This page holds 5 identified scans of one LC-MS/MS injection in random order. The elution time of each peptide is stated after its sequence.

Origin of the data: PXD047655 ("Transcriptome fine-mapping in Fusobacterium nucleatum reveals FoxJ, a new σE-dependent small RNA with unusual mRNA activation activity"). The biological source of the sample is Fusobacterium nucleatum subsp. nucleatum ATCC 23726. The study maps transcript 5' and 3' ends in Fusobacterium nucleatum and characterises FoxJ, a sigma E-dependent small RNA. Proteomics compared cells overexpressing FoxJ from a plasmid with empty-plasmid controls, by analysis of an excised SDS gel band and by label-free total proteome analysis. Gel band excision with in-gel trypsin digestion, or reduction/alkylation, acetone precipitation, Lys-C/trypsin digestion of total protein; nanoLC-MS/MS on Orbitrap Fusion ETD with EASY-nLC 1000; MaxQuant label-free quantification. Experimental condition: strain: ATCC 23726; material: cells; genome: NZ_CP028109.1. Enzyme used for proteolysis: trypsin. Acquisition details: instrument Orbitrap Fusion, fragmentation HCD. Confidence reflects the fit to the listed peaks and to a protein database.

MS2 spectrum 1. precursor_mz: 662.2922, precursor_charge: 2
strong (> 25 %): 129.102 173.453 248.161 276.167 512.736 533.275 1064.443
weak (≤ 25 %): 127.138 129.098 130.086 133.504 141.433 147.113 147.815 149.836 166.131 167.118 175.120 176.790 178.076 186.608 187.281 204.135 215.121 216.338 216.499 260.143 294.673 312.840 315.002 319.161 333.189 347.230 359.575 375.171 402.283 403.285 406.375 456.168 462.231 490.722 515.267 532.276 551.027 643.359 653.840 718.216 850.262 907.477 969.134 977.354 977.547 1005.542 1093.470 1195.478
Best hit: KMN[Deamidated]EDDNEVTK
Match confidence: 0.95
Also possible: KMNEDDN[Deamidated]EVTK - 0.05
The doubt is over which residue is modified.
Ion assignments, taking the likeliest candidate: y1 at 147.113, y2 at 248.161, y3 at 347.230, y9 at 1064.443, y10 at 1195.478, b2 at 260.143, b3 at 375.171, b8 at 977.354, y1-H2O at 129.102, y1-NH3 at 130.086
Retention time: 26.3 min

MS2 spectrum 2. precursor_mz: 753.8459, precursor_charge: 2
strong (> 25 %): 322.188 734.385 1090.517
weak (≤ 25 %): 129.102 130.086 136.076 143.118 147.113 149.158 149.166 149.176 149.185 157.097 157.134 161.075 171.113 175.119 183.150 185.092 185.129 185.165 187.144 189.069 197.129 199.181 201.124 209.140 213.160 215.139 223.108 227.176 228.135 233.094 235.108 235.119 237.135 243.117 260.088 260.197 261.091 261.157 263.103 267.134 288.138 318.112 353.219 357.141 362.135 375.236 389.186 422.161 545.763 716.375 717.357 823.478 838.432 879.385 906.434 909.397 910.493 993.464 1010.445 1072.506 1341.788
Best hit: VGMEPSGDPFN[Deamidated]SIR
Match confidence: 0.98
Ion assignments: y1 at 175.119, y3 at 375.236, y6 at 734.385, y8 at 906.434, y9 at 993.464, y10 at 1090.517, y10²⁺ at 545.763, b2 at 157.097, b3 at 288.138, y6-H2O at 716.375, y6-NH3 at 717.357, y10-H2O at 1072.506, a2 at 129.102, int GM-CO at 161.075, int PS at 185.092, int GM at 189.069, int SI at 201.124, int ME-CO at 233.094, int FN[Deamidated]-CO at 235.108, int SGD at 260.088, int ME at 261.091, int FN[Deamidated] at 263.103, int GME at 318.112, int PSGD at 357.141
Retention time: 85.1 min

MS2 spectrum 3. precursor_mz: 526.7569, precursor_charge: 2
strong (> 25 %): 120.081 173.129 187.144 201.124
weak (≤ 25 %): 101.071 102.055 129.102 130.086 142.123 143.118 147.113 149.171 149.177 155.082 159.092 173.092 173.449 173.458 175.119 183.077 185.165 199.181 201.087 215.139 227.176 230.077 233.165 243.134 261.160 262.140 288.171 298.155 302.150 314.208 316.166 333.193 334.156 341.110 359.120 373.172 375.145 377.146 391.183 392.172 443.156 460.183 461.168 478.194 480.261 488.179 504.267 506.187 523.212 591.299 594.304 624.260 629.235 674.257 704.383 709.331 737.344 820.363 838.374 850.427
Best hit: TLEN[Deamidated]NFWK
Match confidence: 0.95
Ion assignments: y1 at 147.113, y2 at 333.193, y3 at 480.261, y4 at 594.304, y5 at 709.331, y6 at 838.374, b2 at 215.139, y1-H2O at 129.102, y1-NH3 at 130.086, y2-NH3 at 316.166, y6-H2O at 820.363, a2 at 187.144, int EN[Deamidated]N-H2O at 341.110, int EN[Deamidated]N at 359.120, int N[Deamidated]NF at 377.146, int EN[Deamidated]NF at 506.187, E immonium at 102.055, F immonium at 120.081, W immonium at 159.092
Retention time: 73.6 min

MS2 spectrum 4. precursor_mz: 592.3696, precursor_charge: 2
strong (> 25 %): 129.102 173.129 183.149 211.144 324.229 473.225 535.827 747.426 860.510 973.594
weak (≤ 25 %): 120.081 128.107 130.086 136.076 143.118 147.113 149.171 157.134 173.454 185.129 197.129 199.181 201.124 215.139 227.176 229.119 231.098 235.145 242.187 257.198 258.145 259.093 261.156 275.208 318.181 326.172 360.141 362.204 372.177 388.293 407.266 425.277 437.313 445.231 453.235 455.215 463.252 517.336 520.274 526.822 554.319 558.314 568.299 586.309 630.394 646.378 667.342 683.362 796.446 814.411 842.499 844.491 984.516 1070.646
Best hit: LPILTEEIKK
Match confidence: 0.99
Ion assignments: y1 at 147.113, y2 at 275.208, y3 at 388.293, y4 at 517.336, y5 at 646.378, y6 at 747.426, y7 at 860.510, y8 at 973.594, y9 at 1070.646, y9²⁺ at 535.827, b2 at 211.144, b3 at 324.229, b4 at 437.313, b7 at 796.446, y1-H2O at 129.102, y1-NH3 at 130.086, y2-H2O at 257.198, y7-H2O at 842.499, y9-H2O²⁺ at 526.822, a2 at 183.149, int LT-H2O at 197.129, int IL-CO at 199.181, int LT at 215.139, int IL at 227.176, int TE at 231.098, int IK at 242.187, int EE at 259.093, int TEE at 360.141, int EEI at 372.177, int PILT at 425.277, int LTEE at 473.225, int PILTE at 554.319, int PILTEE at 683.362
Retention time: 87.2 min

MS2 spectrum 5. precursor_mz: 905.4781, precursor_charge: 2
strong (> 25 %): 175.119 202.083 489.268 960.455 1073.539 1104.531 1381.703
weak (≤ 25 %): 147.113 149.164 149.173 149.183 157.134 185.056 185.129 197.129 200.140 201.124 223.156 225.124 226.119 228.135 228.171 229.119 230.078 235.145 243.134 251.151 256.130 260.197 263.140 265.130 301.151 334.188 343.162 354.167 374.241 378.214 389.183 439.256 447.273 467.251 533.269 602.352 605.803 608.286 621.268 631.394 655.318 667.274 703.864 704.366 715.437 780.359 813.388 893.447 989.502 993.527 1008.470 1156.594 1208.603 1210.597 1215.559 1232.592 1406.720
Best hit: SNVKPQYYDLLN[Deamidated]NIK
Match confidence: 0.95
Also possible: SNVKPQYYDLLNN[Deamidated]IK - 0.05
The doubt is over which residue is modified.
Ion assignments, taking the likeliest candidate: y1 at 147.113, y2 at 260.197, y3 at 374.241, y4 at 489.268, y5 at 602.352, y6 at 715.437, y8 at 993.527, y9 at 1156.594, y11 at 1381.703, b2 at 202.083, b3 at 301.151, b10 at 1208.603, b2-NH3 at 185.056, int LN[Deamidated]N at 343.162, int PQY at 389.183, int PQYYD at 667.274, int PQYYDL at 780.359
Retention time: 81.3 min